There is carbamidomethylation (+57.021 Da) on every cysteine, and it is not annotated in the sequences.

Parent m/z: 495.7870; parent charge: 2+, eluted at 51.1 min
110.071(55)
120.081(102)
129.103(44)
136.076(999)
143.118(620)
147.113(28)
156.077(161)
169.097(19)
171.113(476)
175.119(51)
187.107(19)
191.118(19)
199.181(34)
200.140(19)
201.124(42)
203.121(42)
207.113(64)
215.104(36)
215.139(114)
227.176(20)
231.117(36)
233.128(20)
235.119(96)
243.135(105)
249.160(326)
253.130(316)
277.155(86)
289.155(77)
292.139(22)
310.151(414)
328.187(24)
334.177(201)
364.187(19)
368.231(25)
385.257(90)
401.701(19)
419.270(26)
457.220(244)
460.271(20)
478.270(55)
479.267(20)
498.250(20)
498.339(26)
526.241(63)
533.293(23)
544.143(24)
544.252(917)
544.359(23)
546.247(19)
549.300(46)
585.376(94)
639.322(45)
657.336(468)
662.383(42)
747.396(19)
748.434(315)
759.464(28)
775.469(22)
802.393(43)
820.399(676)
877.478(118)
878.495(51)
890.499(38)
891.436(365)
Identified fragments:
- 175.12: y1
- 385.26: y3
- 498.34: y4
- 585.38: y5
- 748.43: y6
- 877.48: y7
- 243.14: b2
- 368.23: y3-NH3
- 215.14: a2
- 364.19: int YSI
- 136.08: imm. Y
Interpretation: IEYSIPLR
Match probability: 99%
Mods: none; Calculated monoisotopic mass: 989.5546 Da; Mass error: +4.9 ppm; Share of listed intensity explained: 23%; Bond coverage: 6 of 7; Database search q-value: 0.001; Protein match: Probable C-mannosyltransferase DPY19L4 (Dpy19l4, A2AJQ3); Protein positions: 209-216; Order not fixed by the main ion series: P6-L7

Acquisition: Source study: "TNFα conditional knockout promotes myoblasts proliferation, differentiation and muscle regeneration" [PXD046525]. The sample under study is from Mus musculus. Experimental condition: material: primary myoblasts; genotype: floxed control (Tnf flox); time: 2 days differentiation; extract: nuclear protein fraction. Proteins were cut into peptides with trypsin. The instrument was Orbitrap Exploris 480, and the fragmentation method was HCD.